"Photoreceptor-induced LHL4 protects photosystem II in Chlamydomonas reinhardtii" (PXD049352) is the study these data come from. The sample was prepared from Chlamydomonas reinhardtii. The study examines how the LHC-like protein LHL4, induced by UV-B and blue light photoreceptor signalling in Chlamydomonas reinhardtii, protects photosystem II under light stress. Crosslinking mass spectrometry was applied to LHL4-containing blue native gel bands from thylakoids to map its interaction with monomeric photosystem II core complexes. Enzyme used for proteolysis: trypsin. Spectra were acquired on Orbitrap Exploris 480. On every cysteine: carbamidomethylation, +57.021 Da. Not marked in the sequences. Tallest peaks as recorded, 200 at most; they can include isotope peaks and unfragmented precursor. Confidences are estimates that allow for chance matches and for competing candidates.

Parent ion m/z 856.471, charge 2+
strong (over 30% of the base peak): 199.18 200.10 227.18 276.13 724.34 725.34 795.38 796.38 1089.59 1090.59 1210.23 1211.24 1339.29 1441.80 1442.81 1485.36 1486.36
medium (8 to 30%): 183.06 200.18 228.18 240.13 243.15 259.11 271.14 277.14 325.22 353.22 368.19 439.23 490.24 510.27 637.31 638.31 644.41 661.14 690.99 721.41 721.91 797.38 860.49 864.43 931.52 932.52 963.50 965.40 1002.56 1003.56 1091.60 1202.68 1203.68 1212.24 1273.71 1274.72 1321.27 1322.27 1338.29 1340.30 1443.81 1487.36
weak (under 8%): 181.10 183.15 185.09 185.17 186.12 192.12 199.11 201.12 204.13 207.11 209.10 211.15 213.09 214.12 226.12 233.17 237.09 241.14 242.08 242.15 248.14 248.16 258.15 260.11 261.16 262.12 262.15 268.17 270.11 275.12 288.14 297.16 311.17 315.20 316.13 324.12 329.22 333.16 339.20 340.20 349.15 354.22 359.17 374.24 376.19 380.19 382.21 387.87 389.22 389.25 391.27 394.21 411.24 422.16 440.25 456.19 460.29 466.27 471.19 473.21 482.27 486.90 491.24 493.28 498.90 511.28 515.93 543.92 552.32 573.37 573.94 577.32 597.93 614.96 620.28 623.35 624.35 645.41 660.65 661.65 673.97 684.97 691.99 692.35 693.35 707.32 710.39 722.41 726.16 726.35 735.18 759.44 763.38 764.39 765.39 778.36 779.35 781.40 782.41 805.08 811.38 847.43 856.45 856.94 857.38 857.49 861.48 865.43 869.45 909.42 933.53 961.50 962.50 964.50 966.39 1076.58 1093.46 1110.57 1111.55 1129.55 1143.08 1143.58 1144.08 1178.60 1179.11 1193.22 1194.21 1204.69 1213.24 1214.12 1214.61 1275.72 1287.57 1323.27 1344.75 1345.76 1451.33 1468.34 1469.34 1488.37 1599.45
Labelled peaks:
b3 200.10
int GAP 226.12
int APA 240.13
int APA isotope 241.14
a4 243.15
b4 271.14
int AGAP 297.16
int APAA 311.17
a5 340.20
int PAAI 353.22
int PAAI isotope 354.22
b5 368.19
y3 389.25
a6 411.24
b6 439.23
int PAAIS 440.25
y4 460.29
y9++ 466.27
a7 482.27
b7 510.27
y5 573.37
b8 623.35
b8 isotope 624.35
y6 644.41
y6 isotope 645.41
b9 710.39
y15++ 721.41
y15++ isotope 721.91
y15++ 2nd isotope 722.41
y7 759.44
y8 860.49
y8 isotope 861.48
y9 931.52
y9 isotope 932.52
y9 2nd isotope 933.53
y10 1002.56
y10 isotope 1003.56
y11 1089.59
y11 isotope 1090.59
y11 2nd isotope 1091.60
y12 1202.68
y12 isotope 1203.68
y12 2nd isotope 1204.69
y13 1273.71
y13 isotope 1274.72
y13 2nd isotope 1275.72
y14 1344.75
y14 isotope 1345.76
y15 1441.80
y15 isotope 1442.81
y15 2nd isotope 1443.81
Sequence: AAGAPAAISAATDALATLR - secure, 99%
Molecular formula: C73H126N22O25
Monoisotopic mass: 1710.9264 Da
Intensity explained: 31%
Bonds covered: 14 of 18
From protein: Plastid lipid-associated protein/fibrillin conserved domain-containing protein (CHLRE_09g401350v5, A8J1I3)
Position in protein: 33-51
Protein's organism: Chlamydomonas reinhardtii
Neutral mass: 1710.927 Da
Cleavage: one end was not made by the enzyme
Order not fixed by the main ion series: A1-G3, T17-R19